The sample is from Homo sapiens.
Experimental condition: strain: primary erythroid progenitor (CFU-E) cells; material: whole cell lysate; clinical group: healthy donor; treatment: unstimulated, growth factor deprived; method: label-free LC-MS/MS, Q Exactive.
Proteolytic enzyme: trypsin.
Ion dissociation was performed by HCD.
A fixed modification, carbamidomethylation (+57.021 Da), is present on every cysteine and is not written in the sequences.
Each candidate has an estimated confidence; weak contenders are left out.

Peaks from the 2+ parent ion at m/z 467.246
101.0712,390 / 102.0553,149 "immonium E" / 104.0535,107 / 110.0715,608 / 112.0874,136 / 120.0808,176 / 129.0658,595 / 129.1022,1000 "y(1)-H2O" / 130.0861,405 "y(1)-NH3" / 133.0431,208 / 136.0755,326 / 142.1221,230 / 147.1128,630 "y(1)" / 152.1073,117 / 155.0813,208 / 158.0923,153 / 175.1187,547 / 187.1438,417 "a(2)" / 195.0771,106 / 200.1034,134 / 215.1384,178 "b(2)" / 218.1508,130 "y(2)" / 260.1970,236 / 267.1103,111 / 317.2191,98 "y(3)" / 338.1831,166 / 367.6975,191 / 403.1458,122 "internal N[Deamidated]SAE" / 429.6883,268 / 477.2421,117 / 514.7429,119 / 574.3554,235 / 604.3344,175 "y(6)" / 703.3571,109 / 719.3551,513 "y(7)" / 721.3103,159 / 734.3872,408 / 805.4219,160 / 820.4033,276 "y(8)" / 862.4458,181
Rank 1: LTN[Deamidated]SAEVAK (90%)
Theoretical neutral mass: 932.4815 Da | Source protein: Heat shock 70 kDa protein 14 (HSPA14, Q0VDF9) | Protein positions: 261-269 | Taxon: Homo sapiens | Observed mass: 932.477 Da
Probably mixed in: AGACNTVIK, 2+, precursor 467.24. Ions: b(2) = 129.0658 | b(3) = 200.1034 | y(2) = 260.1970 | y(5) = 574.3554 | y(6) = 734.3872 | y(7) = 805.4219 | y(8) = 862.4458